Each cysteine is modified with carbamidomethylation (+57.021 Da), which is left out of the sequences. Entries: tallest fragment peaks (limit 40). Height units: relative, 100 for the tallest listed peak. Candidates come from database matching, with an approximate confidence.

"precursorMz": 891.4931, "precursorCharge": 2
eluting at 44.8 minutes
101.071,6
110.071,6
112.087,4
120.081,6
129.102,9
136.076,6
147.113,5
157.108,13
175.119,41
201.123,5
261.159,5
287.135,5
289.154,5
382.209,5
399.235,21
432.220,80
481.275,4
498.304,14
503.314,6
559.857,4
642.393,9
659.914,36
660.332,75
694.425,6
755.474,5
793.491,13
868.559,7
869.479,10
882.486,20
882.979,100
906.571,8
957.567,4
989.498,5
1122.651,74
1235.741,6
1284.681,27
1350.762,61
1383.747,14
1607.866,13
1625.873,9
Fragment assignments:
- 882.979: precursor-NH3(2+)
- 432.220: y3
- 660.332: y5
- 1122.651: b10
- 1350.762: b12
- 175.119: y1
- 1284.681: y11
- 399.235: b3
- 882.486: precursor-H2O(2+)
- 498.304: b4
- 1383.747: y12
- 1607.866: b14
- 793.491: b7
- 157.108: y1-H2O
- 1625.873: y14
- 906.571: b8
- 1235.741: b11
- 101.071: immonium Q
- 694.425: b6
- 382.209: b3-NH3
- 989.498: y8
- 287.135: y2-NH3
- 481.275: b4-NH3
- 112.087: immonium R-NH3
Match: RLEVPVVLTDIDQER
Estimated probability: 99%
Other contenders: none found
Intensity explained: 83%
Backbone bonds with an ion: 10 of 14
Protein match: 3-hydroxyacyl-CoA dehydrogenase NAD-binding domain-containing protein (OHA16_12825, A0ABZ1TZJ0)
Neutral mass: 1780.972 Da
Order not fixed by the main ion series: L2-E3, P5-V6, T9-D10, Q13-E14

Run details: For digestion, trypsin was used. Setup: Orbitrap Exploris 480, HCD.